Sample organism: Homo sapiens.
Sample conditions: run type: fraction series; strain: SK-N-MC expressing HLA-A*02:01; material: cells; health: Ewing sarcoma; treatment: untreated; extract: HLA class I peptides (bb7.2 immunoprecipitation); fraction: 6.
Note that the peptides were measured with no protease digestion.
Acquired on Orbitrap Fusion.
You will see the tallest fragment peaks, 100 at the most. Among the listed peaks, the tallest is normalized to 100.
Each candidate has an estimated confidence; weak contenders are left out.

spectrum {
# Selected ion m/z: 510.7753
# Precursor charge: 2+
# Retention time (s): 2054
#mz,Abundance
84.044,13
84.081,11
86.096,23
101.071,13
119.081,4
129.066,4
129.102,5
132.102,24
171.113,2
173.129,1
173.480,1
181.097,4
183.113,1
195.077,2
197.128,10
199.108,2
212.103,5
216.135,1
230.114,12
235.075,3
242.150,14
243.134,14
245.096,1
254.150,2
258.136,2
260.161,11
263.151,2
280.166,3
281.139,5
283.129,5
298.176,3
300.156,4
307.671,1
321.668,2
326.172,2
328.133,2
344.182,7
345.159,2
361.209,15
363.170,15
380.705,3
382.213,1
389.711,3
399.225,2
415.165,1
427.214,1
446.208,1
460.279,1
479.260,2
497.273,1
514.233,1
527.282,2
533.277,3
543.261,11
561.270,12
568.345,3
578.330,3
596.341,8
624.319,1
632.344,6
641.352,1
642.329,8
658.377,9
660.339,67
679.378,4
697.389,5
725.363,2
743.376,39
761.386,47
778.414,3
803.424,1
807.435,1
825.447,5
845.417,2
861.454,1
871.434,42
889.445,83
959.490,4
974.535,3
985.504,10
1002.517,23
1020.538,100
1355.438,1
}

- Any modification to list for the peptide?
  Yes. The peptide carries the following: oxidation on M3.

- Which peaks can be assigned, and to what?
  y1	132.102
y2	260.161
y3	361.209
y4	460.279
y6	658.377
b2	216.135
b3	363.170
b5	561.270
b5(2+)	281.139
b6	660.339
b7	761.386
b8	889.445
y2-H2O	242.150
y2-NH3	243.134
y3-NH3	344.182
y6-NH3	641.352
b2-NH3	199.108
b3-H2O	345.159
b5-CH4SO	497.273
b5-H2O	543.261
b6-CH4SO	596.341
b6-H2O	642.329
b6-H2O(2+)	321.668
b7-CH4SO	697.389
b7-H2O	743.376
b8-CH4SO	825.447
b8-H2O	871.434
a5	533.277
a6	632.344
a8	861.454
precursor	1020.538
internal-TQ-H2O	212.103
internal-TQ	230.114
internal-SM[Oxidation]	235.075
internal-M[Oxidation]P	245.096
internal-PTV-H2O	280.166
internal-PTV	298.176
internal-PTVT	399.225
internal-PTVTQ	527.282
Q-NH3 immonium	84.044
K-NH3 immonium	84.081
L/I immonium	86.096
Q immonium	101.071

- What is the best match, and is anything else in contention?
  KSM[Oxidation]PTVTQI, probability 99%

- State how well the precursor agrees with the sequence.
  The calculated m/z comes out at 510.7733, for an error of +3.8 ppm.

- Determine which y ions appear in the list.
  y1, y2, y3, y4 and y6.

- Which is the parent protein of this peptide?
  DNA-directed RNA polymerase III subunit RPC2 (POLR3B, Q9NW08), residues 830 to 838.